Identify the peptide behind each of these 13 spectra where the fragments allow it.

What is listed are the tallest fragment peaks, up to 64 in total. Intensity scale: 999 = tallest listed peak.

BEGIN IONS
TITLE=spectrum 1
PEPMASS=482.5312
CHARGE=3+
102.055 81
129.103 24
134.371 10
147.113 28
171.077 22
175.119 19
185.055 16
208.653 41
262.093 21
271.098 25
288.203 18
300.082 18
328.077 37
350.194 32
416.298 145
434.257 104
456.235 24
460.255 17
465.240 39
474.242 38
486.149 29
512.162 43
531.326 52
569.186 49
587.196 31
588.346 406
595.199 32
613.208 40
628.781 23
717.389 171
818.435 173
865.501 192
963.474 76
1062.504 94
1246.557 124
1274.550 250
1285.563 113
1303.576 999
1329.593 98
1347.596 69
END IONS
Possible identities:
1. TS(+79.97)DDETEGDLRK (90%)
2. T(+79.97)SDDETEGDLRK (10%)
Same sequence; the site is what is uncertain.
Mods: phosphorylation on S2; Elemental formula: C53H89N16O29P; Matched intensity: 38%; From protein: Uncharacterized protein (A0A913YK66); Protein positions: 135-146; Protein's organism: Exaiptasia diaphana
Assignments for the first candidate:
102.055: immonium E
129.103: y1-18
147.113: y1
171.077: b2-98
208.653: y3^2+
350.194: y6-18^2+
416.298: y3
465.240: y8-18^2+
474.242: y8^2+
531.326: y4
588.346: y5
717.389: y6
818.435: y7
1062.504: y9
1246.557: y11-98

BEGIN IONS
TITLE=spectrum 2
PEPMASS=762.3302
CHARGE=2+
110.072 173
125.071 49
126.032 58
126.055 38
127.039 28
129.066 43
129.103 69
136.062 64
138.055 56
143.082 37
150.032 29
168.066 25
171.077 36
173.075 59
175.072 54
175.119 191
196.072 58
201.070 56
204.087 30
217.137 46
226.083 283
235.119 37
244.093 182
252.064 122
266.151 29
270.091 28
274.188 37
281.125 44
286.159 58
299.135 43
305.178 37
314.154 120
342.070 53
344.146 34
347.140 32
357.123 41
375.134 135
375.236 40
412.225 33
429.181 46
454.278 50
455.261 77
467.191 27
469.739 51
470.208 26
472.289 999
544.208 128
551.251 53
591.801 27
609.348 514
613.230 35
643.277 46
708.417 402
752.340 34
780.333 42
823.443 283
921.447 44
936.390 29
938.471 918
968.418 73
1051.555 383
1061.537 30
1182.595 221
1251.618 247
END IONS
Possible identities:
1. SSS(+79.97)MIDDVHPTVR (98%)
Mods: phosphorylation on S3; Elemental formula: C59H99N18O25PS; Matched intensity: 71%; From protein: Ubiquitinyl hydrolase 1 (A0A913YUI4); Protein positions: 1131-1143; Protein's organism: Exaiptasia diaphana
Assignments:
110.072: immonium H
175.072: b2
175.119: y1
235.119: int(HP)
244.093: b3-98
274.188: y2
342.070: b3
344.146: int(IDD)
375.134: b4-98
375.236: y3
412.225: y7^2+
454.278: y4-18
455.261: y4-17
467.191: int(DDVH)
469.739: y8^2+
472.289: y4
591.801: y10^2+
609.348: y5
708.417: y6
823.443: y7
921.447: y8-17
938.471: y8
1051.555: y9
1182.595: y10
1251.618: y11-98

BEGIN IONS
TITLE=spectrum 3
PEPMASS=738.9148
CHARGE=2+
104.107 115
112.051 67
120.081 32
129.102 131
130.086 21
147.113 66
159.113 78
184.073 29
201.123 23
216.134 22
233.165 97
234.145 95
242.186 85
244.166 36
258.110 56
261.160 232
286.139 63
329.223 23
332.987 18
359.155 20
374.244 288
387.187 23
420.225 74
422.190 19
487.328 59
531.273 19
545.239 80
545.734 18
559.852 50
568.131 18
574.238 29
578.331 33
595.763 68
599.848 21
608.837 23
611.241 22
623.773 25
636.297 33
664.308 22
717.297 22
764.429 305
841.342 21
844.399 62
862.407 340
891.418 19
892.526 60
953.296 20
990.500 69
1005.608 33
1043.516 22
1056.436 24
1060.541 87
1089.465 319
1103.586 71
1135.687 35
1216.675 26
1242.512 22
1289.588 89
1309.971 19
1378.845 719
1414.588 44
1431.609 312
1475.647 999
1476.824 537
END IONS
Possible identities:
1. FLILKPTGPVS(+79.97)PK (98%)
Mods: phosphorylation on S11; Elemental formula: C68H114N15O19P; Matched intensity: 40%
Assignments:
120.081: immonium F
129.102: y1-18
130.086: y1-17
147.113: y1
233.165: a2
244.166: y2
261.160: b2
374.244: b3
487.328: b4
559.852: y11-98^2+
608.837: y11^2+
664.308: y6
764.429: y8-98
844.399: y8-18
862.407: y8
892.526: y9-98
990.500: y9
1005.608: y10-98
1103.586: y10
1135.687: b11-98
1216.675: y11
1476.824: precursor

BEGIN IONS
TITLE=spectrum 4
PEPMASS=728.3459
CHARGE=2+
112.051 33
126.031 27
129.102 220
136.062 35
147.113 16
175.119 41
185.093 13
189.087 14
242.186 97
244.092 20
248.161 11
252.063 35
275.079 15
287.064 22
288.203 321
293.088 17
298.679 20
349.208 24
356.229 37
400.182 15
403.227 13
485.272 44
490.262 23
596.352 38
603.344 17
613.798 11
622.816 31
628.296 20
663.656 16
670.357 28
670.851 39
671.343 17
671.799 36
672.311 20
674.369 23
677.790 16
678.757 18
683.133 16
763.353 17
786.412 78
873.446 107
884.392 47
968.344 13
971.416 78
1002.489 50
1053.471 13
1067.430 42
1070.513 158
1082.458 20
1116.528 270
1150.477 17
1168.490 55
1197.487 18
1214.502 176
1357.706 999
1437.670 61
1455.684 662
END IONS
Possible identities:
1. LKNESGGS(+79.97)LSDIR (98%)
Mods: phosphorylation on S8; Elemental formula: C56H99N18O25P; Matched intensity: 56%; From protein: ENTH domain-containing protein (A0A913X6F6); Protein positions: 168-180; Protein's organism: Exaiptasia diaphana
Assignments:
175.119: y1
242.186: b2
244.092: int(NE)
288.203: y2
356.229: b3
403.227: y3
485.272: b4
490.262: y4
603.344: y5
622.816: y12-98^2+
671.799: y12^2+
786.412: y8-98
873.446: y9-98
884.392: y8
971.416: y9
1002.489: y10-98
1053.471: b10
1070.513: b11-98
1082.458: y10-18
1116.528: y11-98
1150.477: b11-18
1168.490: b11
1197.487: y11-17
1214.502: y11
1455.684: precursor

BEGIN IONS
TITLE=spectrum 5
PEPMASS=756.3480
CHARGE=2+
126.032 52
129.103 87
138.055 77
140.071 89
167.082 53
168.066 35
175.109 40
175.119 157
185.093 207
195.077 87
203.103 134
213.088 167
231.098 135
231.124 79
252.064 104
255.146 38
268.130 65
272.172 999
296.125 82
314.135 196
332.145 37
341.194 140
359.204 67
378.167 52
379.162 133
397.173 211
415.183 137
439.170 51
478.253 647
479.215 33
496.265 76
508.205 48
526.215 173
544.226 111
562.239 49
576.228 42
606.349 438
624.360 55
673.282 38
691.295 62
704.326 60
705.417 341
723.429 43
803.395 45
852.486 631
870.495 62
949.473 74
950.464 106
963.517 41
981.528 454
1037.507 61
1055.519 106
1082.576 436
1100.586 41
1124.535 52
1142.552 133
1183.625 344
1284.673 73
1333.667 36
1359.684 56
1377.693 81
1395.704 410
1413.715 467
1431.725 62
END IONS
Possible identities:
1. ETTTEFVKHS(+79.97)PR (99%)
Mods: phosphorylation on S10; Elemental formula: C62H99N18O24P; Matched intensity: 66%; From protein: Translocon-associated protein subunit alpha (A0A913XXX3); Protein positions: 278-289; Protein's organism: Exaiptasia diaphana
Assignments:
175.119: y1
203.103: a2
213.088: b2-18
231.098: b2
255.146: y2-17
272.172: y2
314.135: b3-18
332.145: b3
341.194: y3-98
378.167: int(TEF)
415.183: b4-18
439.170: y3
478.253: y4-98
479.215: int(TTEF)
544.226: b5-18
562.239: b5
576.228: y4
606.349: y5-98
691.295: b6-18
704.326: y5
705.417: y6-98
803.395: y6
852.486: y7-98
950.464: y7
981.528: y8-98
1055.519: b9-18
1082.576: y9-98
1142.552: b10-98
1183.625: y10-98
1284.673: y11-98

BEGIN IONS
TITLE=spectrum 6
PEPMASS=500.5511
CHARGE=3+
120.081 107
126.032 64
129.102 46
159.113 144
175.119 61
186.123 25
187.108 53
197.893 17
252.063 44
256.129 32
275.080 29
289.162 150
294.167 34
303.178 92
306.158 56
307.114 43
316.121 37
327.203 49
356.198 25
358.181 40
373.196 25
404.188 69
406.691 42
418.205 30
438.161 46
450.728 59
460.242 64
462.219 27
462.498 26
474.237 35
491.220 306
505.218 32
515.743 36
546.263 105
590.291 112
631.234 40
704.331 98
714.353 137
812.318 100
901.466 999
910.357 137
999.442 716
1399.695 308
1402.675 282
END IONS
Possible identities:
1. RHS(+79.97)STFNVSDNR (60%)
2. RHSS(+79.97)TFNVSDNR (30%)
3. RHSST(+79.97)FNVSDNR (5%)
Same sequence; the site is what is uncertain.
From protein: Serine/threonine protein phosphatase 2A regulatory subunit (A0A913Y0K4); Protein positions: 64-75; Protein's organism: Exaiptasia diaphana
Assignments for the first candidate:
120.081: immonium F
175.119: y1
289.162: y2
294.167: b2
316.121: b5-18^2+
404.188: y3
406.691: b7-98^2+
491.220: y4
505.218: b8^2+
590.291: y5
631.234: b5-18
704.331: y6
910.357: b7

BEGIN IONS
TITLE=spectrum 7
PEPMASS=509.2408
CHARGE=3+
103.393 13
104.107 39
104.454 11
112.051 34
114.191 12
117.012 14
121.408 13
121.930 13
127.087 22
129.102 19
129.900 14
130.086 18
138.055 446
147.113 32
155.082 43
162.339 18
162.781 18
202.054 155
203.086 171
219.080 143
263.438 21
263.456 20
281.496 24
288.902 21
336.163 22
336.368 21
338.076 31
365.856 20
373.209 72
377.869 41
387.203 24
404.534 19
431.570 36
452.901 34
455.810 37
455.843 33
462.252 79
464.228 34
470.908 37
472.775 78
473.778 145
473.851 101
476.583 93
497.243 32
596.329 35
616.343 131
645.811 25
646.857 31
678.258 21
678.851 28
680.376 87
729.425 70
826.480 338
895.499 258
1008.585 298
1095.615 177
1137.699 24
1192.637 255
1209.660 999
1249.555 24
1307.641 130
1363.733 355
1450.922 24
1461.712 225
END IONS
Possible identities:
1. AM(+15.99)NSLS(+79.97)PLSRPEK (99%)
Mods: oxidation on M2 and phosphorylation on S6; Elemental formula: C60H105N18O24PS; Matched intensity: 51%; From protein: Groucho/TLE N-terminal Q-rich domain-containing protein (A0A913Y7V6); Protein positions: 179-191; Protein's organism: Exaiptasia diaphana
Assignments:
129.102: y1-18
130.086: y1-17
147.113: y1
155.082: b2-64
219.080: b2
373.209: y3
476.583: precursor-98^3+
497.243: y8^2+
616.343: y5
645.811: y11-17^2+
678.851: y12-98^2+
680.376: int(PLSRPE)
729.425: y6
826.480: y7
895.499: y8-98
1008.585: y9-98
1095.615: y10-98
1209.660: y11-98
1307.641: y11

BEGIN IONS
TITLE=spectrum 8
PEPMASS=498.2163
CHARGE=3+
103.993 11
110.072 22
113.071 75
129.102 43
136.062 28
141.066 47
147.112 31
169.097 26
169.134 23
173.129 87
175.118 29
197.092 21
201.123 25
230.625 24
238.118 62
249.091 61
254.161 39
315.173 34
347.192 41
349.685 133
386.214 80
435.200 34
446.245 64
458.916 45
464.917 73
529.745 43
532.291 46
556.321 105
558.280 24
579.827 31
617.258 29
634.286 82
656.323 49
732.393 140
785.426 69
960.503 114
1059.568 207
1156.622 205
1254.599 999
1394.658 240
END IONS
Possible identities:
1. S(+79.97)APVS(+79.97)PTHGLPNR (99%)
Mods: phosphorylation on S1 and phosphorylation on S5; Elemental formula: C57H95N19O24P2; Matched intensity: 58%; From protein: Uncharacterized protein (A0A913Y4Y1); Protein positions: 354-366; Protein's organism: Exaiptasia diaphana
Assignments:
110.072: immonium H
141.066: b2-98
169.097: int(AP)
175.118: y1
238.118: b3-98
347.192: y6^2+
386.214: y3
446.245: y8^2+
529.745: y9^2+
556.321: y5
960.503: y9-98
1059.568: y10-98
1156.622: y11-98
1254.599: y11

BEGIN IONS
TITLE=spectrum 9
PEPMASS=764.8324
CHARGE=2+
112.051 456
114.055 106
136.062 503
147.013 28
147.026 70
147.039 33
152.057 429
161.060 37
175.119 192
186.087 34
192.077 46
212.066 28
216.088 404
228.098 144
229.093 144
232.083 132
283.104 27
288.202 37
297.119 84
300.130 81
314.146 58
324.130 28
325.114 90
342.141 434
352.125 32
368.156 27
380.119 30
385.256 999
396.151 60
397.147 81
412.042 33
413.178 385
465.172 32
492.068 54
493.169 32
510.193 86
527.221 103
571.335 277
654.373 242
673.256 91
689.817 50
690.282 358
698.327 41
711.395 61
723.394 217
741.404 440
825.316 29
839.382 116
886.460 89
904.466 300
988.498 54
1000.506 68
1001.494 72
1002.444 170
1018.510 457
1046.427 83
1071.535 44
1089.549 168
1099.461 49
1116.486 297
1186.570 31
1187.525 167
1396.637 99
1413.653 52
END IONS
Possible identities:
1. (+42.01)-ANNANYST(+79.97)WPIR (98%)
Mods: acetylation on the N-terminus and phosphorylation on T8; Elemental formula: C64H94N19O23P; Matched intensity: 64%; From protein: START domain-containing protein (A0A913YAM3); Protein positions: 2-13; Protein's organism: Exaiptasia diaphana
Assignments:
114.055: b1
175.119: y1
186.087: int(NA)
228.098: b2
229.093: int(NN)
288.202: y2
300.130: int(NNA)
314.146: a3
324.130: b3-18
325.114: b3-17
342.141: b3
385.256: y3
396.151: b4-17
413.178: b4
510.193: b5-17
527.221: b5
571.335: y4
654.373: y5-98
673.256: b6-17
690.282: b6
741.404: y6-98
839.382: y6
904.466: y7-98
1002.444: y7
1018.510: y8-98
1046.427: b9-98
1089.549: y9-98
1099.461: y8-17
1116.486: y8
1187.525: y9

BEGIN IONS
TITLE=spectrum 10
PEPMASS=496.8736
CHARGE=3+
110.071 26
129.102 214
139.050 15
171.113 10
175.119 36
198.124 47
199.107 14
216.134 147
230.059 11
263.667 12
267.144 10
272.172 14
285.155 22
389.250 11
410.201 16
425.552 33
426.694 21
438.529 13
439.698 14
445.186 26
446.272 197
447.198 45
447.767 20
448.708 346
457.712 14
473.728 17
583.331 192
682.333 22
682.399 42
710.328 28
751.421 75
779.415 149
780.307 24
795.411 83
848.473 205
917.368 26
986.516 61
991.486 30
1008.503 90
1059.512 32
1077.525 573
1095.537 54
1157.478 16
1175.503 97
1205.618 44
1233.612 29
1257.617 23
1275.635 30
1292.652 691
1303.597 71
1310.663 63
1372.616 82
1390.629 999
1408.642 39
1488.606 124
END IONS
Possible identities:
1. SKS(+79.97)C(+57.02)PS(+79.97)VHGTLR (70%)
2. S(+79.97)KSC(+57.02)PS(+79.97)VHGTLR (25%)
Same sequence; the site is what is uncertain.
From protein: START domain-containing protein (A0A913YAM3); Protein positions: 15-26; Protein's organism: Exaiptasia diaphana
Assignments for the first candidate:
110.071: immonium H
175.119: y1
198.124: b2-18
199.107: b2-17
216.134: b2
285.155: b3-98
389.250: y3
445.186: b4-98
446.272: y4
473.728: y8^2+
583.331: y5
682.399: y6
751.421: y7-98
848.473: y8-98
1008.503: y9-98
1175.503: y10-98
1303.597: y11-98
1488.606: precursor

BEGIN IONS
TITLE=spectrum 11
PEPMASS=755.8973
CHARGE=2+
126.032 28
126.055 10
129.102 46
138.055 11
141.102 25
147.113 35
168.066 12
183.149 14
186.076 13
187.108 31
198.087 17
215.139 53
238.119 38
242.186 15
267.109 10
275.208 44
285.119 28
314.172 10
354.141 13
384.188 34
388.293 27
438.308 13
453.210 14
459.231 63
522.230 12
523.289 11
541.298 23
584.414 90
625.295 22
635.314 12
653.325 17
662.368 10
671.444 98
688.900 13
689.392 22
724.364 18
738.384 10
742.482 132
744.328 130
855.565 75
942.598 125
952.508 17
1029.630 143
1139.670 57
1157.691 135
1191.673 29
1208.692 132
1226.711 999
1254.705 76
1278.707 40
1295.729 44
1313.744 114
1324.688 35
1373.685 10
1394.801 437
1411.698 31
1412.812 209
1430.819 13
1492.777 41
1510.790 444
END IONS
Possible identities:
1. VSS(+79.97)QSSLASPVLKK (99%)
Mods: phosphorylation on S3; Elemental formula: C62H112N17O24P; Matched intensity: 61%
Assignments:
129.102: y1-18
147.113: y1
187.108: b2
242.186: int(LK)
275.208: y2
384.188: b4-98
388.293: y3
438.308: int(PVLK)
584.414: y5
671.444: y6
742.482: y7
855.565: y8
942.598: y9
1029.630: y10
1139.670: y11-18
1157.691: y11
1226.711: y12-98
1313.744: y13-98
1324.688: y12
1510.790: precursor

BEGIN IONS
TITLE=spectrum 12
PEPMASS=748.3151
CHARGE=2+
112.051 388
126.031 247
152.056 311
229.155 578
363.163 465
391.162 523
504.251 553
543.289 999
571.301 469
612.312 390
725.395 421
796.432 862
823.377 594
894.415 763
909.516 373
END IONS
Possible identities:
1. TGS(+79.97)YLALS(+79.97)PGQGGK (60%)
2. T(+79.97)GSYLALS(+79.97)PGQGGK (25%)
Same sequence; the site is what is uncertain.
From protein: Potassium channel domain-containing protein (A0A913YRU6); Protein positions: 487-500; Protein's organism: Exaiptasia diaphana
Assignments for the first candidate:
391.162: b4-98
504.251: y10^2+
543.289: y6
612.312: y7-98
725.395: y8-98
796.432: y9-98
823.377: y8
894.415: y9
909.516: y10-98

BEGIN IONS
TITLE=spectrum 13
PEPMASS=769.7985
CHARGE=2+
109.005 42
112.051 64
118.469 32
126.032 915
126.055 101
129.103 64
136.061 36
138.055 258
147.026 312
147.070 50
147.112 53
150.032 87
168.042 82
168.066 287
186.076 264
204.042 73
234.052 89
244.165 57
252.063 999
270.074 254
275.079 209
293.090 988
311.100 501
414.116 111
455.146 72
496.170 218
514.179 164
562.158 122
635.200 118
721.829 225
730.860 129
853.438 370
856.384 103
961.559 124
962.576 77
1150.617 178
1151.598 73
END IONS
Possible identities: no confident match

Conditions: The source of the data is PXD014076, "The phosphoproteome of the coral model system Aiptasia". The sample was taken from Exaiptasia diaphana. Digestion protease: trypsin. Multiply charged fragments may be listed at their singly charged m/z, since the data were charge-deconvoluted.